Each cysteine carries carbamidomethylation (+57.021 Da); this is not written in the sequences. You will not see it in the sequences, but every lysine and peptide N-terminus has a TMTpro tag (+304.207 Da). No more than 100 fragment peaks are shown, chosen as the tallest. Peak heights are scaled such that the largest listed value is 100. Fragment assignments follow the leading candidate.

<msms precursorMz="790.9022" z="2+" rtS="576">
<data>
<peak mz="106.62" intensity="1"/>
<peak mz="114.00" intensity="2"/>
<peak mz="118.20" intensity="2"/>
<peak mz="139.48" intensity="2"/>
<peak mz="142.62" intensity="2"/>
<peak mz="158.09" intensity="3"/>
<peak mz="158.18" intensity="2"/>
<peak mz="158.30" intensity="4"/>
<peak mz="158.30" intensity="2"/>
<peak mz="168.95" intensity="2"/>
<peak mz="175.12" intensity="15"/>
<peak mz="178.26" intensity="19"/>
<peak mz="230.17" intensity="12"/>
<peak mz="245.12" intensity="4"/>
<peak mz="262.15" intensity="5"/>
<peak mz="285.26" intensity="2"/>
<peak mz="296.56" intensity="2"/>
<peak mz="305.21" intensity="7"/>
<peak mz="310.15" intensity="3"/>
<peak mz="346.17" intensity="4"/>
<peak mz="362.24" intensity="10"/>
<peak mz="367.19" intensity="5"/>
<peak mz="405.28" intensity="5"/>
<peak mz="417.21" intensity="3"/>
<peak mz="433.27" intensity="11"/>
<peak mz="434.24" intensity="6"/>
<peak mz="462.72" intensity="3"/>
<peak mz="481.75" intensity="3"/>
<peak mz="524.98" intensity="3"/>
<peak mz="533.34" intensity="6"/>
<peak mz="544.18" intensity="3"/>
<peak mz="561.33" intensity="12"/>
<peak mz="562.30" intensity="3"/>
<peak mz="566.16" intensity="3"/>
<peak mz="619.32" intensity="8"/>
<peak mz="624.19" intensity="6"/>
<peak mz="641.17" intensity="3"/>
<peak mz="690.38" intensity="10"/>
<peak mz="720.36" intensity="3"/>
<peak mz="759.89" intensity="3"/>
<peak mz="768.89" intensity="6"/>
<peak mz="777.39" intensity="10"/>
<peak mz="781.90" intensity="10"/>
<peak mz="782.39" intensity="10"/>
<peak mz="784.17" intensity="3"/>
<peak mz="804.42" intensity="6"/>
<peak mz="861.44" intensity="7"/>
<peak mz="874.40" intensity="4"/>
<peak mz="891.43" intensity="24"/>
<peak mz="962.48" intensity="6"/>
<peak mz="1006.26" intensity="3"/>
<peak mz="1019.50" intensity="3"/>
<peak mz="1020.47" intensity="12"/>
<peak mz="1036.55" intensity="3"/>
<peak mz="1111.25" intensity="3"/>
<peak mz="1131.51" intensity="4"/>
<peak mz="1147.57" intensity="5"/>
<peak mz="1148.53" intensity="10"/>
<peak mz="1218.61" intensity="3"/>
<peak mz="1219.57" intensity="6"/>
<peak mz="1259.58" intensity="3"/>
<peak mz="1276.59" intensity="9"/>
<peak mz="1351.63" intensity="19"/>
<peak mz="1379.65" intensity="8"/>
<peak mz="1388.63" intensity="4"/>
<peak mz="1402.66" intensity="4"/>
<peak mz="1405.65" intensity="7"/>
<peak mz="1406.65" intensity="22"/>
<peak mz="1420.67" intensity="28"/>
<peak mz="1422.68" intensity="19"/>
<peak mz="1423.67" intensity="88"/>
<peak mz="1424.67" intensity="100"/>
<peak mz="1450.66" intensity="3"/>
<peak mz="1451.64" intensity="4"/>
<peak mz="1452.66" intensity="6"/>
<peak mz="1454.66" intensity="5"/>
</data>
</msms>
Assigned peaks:
* 175.12 = y1 +R
* 262.15 = y2 +S
* 434.24 = y4 +AT
* 562.30 = y5 +Q
* 619.32 = y6 +G
* 720.36 = y7 +T
* 777.39 = y8 +G
* 891.43 = y9 +N
* 1020.47 = y10 +E
* 1148.53 = y11 +Q
* 1219.57 = y12 +A
* 362.24 = b1 +G
* 433.27 = b2 +A
* 561.33 = b3 +Q
* 690.38 = b4 +E
* 804.42 = b5 +N
* 861.44 = b6 +G
* 962.48 = b7 +T
* 1019.50 = b8 +G
* 1147.57 = b9 +Q
* 1218.61 = b10 +A
* 158.09 = y1-NH3
* 245.12 = y2-NH3
* 346.17 = y3-NH3
* 417.21 = y4-NH3
* 874.40 = y9-NH3
* 1131.51 = y11-NH3
* 405.28 = a2
* 533.34 = a3
* 781.90 = precursor-H2O²⁺
* 782.39 = precursor-NH3²⁺
* 305.21 = intact tag
Rank 1: GAQENGTGQATSR
Reliability: 99%
Modified residues: only the fixed ones | Chemical formula: C56[13C]7H106N20[15N]2O25 | Theoretical neutral mass: 1579.7875 Da | Precursor mass error: +1.5 ppm | Matched intensity: 35% | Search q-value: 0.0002 | From protein: Hematopoietic progenitor cell antigen CD34 (Cd34, Q64314) | Protein positions: 355-367 | Protein's organism: Mus musculus | Precursor neutral mass: 1579.790 Da

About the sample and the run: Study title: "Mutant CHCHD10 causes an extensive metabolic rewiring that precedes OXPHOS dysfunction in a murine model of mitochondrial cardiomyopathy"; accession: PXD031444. Material from Mus musculus was analysed. Digestion protease: trypsin. Peptides were fragmented with HCD and the spectra were recorded on Orbitrap Fusion Lumos.